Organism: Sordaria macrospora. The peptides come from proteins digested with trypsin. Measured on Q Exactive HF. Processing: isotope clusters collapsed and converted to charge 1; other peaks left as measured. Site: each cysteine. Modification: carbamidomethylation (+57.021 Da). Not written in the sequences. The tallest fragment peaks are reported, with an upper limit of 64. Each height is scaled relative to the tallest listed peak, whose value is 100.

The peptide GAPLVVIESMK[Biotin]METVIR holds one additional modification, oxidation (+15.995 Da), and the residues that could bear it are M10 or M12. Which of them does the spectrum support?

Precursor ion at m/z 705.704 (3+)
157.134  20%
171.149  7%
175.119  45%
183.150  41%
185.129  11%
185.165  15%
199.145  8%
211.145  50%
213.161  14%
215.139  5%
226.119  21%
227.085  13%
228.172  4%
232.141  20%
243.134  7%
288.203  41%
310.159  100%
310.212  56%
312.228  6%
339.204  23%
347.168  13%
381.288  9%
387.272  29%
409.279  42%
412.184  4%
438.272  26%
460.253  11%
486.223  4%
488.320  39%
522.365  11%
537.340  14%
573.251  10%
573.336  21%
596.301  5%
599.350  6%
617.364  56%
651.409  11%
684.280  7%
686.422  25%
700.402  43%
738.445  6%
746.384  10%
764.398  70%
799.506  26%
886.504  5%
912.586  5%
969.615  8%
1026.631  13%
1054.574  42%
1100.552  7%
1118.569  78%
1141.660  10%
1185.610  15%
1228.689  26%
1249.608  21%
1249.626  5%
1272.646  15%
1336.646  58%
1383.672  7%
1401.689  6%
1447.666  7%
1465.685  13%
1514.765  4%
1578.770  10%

The modification is placed on M12, which gives GAPLVVIESMK[Biotin]M[Oxidation]ETVIR. There is a fit between y6 at 764.398 and y7 at 1118.569 and M12, and none between y6 at 764.398 and y7 at 1118.569 and M10.

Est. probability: 90%
Peak annotations:
mz,ion
175.12,y1 +R
288.20,y2 +I
387.27,y3 +V
488.32,y4 +T
617.36,y5 +E
764.40,y6 +M[Oxidation]
1118.57,y7 +K[Biotin]
1249.61,y8 +M
1336.65,y9 +S
1465.69,y10 +E
1578.77,y11 +I
226.12,b3 +GAP
339.20,b4 +L
438.27,b5 +V
537.34,b6 +V
599.35,y5-H2O
700.40,y6-CH4SO
746.38,y6-H2O
1054.57,y7-CH4SO
1100.55,y7-H2O
1185.61,y8-CH4SO
1272.65,y9-CH4SO
1401.69,y10-CH4SO
1447.67,y10-H2O
1514.77,y11-CH4SO
171.15,VV-CO internal
183.15,PL-CO internal
185.17,LV-CO internal
199.15,VV internal
211.15,PL internal
213.16,LV internal
215.14,IE-CO internal
243.13,IE internal
310.21,PLV internal
312.23,LVV internal
409.28,PLVV internal
486.22,MK[Biotin] internal
522.37,PLVVI internal
573.25,SMK[Biotin] internal
651.41,PLVVIE internal